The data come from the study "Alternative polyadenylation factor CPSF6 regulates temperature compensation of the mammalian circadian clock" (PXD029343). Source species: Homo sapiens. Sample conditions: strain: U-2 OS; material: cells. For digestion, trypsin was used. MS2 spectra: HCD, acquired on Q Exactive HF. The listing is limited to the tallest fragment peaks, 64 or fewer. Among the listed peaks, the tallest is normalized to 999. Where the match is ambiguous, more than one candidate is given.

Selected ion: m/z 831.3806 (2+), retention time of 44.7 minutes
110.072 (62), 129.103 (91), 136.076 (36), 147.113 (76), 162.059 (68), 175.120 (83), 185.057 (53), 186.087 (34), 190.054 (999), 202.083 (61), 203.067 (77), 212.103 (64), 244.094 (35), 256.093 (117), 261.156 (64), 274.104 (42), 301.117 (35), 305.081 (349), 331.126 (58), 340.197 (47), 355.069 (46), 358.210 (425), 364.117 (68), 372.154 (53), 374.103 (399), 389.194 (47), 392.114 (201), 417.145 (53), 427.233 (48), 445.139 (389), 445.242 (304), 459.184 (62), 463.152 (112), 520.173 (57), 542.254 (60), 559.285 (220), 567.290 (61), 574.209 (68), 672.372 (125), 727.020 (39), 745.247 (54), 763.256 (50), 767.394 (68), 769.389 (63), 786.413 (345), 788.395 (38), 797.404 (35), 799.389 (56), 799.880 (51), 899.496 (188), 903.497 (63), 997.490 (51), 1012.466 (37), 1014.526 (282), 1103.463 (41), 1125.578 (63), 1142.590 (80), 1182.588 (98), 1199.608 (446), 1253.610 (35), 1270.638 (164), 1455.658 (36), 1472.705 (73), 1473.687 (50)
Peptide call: (+42.01)-M(+15.99)DSAGQDINLNSPNK, probability 99%
Modified residues: acetylation on the N-terminus and oxidation on M1
Molecular formula: C66H108N20O28S
Theoretical neutral mass: 1660.7363 Da
Matched intensity: 86%
Bond coverage: 14 of 14
Organism: Homo sapiens
Measured neutral mass: 1660.747 Da
Assigned peaks: 147.113 y1 | 261.156 y2 | 358.210 y3 | 445.242 y4 | 559.285 y5 | 672.372 y6 | 786.413 y7 | 899.496 y8 | 1014.526 y9 | 1142.590 y10 | 1199.608 y11 | 1270.638 y12 | 1472.705 y14 | 190.054 b1 | 305.081 b2 | 392.114 b3 | 463.152 b4 | 520.173 b5 | 763.256 b7 | 1103.463 b10 | 129.103 y1-H2O | 340.197 y3-H2O | 427.233 y4-H2O | 542.254 y5-NH3 | 769.389 y7-NH3 | 997.490 y9-NH3 | 1182.588 y11-NH3 | 1253.610 y12-NH3 | 374.103 b3-H2O | 445.139 b4-H2O | 745.247 b7-H2O | 162.059 a1 | 364.117 a3 | 185.057 internal DS-H2O | 186.087 internal GQ | 202.083 internal NS | 203.067 internal DS | 212.103 internal PN | 244.094 internal QD | 256.093 internal DSA-H2O | 274.104 internal DSA | 301.117 internal GQD | 331.126 internal DSAG | 372.154 internal AGQD